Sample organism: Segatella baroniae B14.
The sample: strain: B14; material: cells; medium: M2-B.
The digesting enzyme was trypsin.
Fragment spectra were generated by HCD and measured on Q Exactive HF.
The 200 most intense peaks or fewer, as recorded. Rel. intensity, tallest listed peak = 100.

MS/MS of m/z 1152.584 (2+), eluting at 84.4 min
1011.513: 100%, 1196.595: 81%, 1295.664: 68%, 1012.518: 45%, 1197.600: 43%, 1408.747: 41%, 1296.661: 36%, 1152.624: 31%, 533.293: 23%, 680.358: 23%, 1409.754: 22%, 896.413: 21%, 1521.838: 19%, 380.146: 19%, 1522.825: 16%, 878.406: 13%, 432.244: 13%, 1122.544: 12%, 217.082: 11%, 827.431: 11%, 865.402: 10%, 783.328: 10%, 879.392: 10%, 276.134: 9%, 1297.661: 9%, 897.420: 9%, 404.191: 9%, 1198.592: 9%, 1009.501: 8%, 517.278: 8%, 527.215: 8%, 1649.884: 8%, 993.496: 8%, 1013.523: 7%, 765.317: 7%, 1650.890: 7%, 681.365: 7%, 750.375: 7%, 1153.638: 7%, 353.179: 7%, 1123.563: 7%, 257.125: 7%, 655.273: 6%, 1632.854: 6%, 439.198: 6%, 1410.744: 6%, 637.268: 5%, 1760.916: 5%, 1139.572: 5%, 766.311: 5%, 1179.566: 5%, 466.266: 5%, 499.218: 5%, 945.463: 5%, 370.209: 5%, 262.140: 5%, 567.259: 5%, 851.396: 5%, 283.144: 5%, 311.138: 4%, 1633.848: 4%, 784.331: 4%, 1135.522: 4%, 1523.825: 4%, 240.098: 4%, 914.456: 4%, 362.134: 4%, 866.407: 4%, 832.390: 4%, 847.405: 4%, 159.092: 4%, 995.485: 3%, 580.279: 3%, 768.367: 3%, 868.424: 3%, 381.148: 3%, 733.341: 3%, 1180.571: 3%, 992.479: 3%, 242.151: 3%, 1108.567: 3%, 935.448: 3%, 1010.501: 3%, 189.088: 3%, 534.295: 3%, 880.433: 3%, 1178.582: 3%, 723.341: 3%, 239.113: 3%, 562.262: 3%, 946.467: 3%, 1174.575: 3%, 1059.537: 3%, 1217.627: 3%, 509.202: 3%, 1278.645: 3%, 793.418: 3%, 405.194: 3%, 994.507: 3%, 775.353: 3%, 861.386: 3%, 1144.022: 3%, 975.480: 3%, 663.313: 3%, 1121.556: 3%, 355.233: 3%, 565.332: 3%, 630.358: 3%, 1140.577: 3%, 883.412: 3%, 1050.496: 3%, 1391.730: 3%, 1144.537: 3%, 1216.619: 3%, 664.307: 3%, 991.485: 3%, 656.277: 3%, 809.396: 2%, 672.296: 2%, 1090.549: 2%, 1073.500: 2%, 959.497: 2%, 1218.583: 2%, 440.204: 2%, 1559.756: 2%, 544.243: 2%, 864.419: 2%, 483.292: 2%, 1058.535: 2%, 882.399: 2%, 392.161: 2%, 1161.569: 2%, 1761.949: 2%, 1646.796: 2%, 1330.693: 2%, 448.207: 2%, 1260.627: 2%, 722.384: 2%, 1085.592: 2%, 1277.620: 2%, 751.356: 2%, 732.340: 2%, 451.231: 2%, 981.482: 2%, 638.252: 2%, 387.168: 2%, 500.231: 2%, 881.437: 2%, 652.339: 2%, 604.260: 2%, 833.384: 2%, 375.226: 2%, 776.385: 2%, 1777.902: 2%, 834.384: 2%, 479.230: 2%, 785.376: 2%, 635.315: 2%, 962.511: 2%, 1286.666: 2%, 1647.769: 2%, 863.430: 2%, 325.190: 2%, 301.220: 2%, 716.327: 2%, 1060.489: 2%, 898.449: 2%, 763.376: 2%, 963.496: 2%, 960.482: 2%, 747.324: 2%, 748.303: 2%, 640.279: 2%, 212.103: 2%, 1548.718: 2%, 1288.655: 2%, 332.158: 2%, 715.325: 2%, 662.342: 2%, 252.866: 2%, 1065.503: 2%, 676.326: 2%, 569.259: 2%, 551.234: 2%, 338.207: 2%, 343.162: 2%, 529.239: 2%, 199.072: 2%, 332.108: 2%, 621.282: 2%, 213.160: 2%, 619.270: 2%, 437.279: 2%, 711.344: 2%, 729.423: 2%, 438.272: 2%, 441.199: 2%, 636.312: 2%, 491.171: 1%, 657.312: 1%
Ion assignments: y2 +DK 262.14, y3 +L 375.23, y4 +G 432.24, y5 +T 533.29, y6 +F 680.36, y7 +F 827.43, y8 +S 914.46, y9 +P 1011.51, y10 +Q 1139.57, y11 +G 1196.60, y12 +V 1295.66, y13 +I 1408.75, y14 +L 1521.84, y15 +Q 1649.88, b2 +SE 217.08, b3 +Y 380.15, b4 +F 527.22, b5 +Q 655.27, b6 +Q 783.33, b7 +L 896.41, b8 +I 1009.50, b9 +V 1108.57, y9-H2O 993.50, y10-H2O 1121.56, y10-NH3 1122.54, y11-H2O 1178.58, y11-NH3 1179.57, y12-NH3 1278.65, y13-NH3 1391.73, y15-NH3 1632.85, y16-NH3 1760.92, b2-H2O 199.07, b3-H2O 362.13, b4-H2O 509.20, b5-H2O 637.27, b5-NH3 638.25, b6-H2O 765.32, b6-NH3 766.31, b7-H2O 878.41, b7-NH3 879.39, b8-H2O 991.49, b8-NH3 992.48, b9-H2O 1090.55, a2 189.09, a4 499.22, a7 868.42, internal IV 213.16, internal QL 242.15, internal QQ 257.13, internal FQ 276.13, internal YF-CO 283.14, internal YF 311.14, internal PSF 332.16, internal QLI 355.23, internal QQL 370.21, internal FQQ 404.19, internal YFQ 439.20, internal PSFF 479.23, internal QQLI 483.29, internal FQQL 517.28, internal YFQQ 567.26, internal PSFFT 580.28, b3 M+1 381.15, internal FQQ M+1 405.19, internal YFQ M+1 440.20, y5 M+1 534.30, b5 M+1 656.28, y6 M+1 681.37, b6 M+1 784.33, b7 M+1 897.42, y9-H2O M+1 994.51, b8 M+1 1010.50, y9 M+1 1012.52, y9 M+2 1013.52, y10 M+1 1140.58, y11-NH3 M+1 1180.57, y11 M+1 1197.60, y12 M+1 1296.66, y12 M+2 1297.66, y13 M+1 1409.75, y15-NH3 M+1 1633.85, y15 M+1 1650.89
Best candidate: SEYFQQLIVGQPSFFTGLDK
Match confidence: very strong
Theoretical neutral mass: 2303.1474 Da
Matched intensity: 72%
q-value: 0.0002
Protein match: Endopeptidase PepO (pepO, D8DYM9)
Location: 264-283
Organism: Segatella baroniae
Precursor neutral mass: 2303.153 Da
Order taken from the database: S1-E2, D19-K20